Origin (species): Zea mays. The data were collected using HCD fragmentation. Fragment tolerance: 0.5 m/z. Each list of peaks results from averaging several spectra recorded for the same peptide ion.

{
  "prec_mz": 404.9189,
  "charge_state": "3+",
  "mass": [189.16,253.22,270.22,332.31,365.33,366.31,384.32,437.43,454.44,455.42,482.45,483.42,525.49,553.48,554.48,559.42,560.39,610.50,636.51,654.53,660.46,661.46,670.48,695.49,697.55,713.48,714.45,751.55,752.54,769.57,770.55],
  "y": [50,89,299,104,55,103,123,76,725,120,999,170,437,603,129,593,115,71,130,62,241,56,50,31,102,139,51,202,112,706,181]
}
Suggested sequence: RILVATDLVGR (99%)
Chemical formula: C53H97N17O15
Share of listed intensity explained: 82%
Bond coverage: 5 of 10
Marked peaks: 559.42: y5; 660.46: y6; 270.22: b2; 482.45: b4; 553.48: b5; 654.53: b6; 769.57: b7; 713.48: y7-H2O; 253.22: b2-NH3; 365.33: b3-H2O; 636.51: b6-H2O; 751.55: b7-H2O; 454.44: a4; 366.31: y7²⁺ or b3-NH3; 483.42: b4 iso1; 554.48: b5 iso1; 560.39: y5 iso1; 661.46: y6 iso1; 752.54: b7-H2O iso1; 770.55: b7 iso1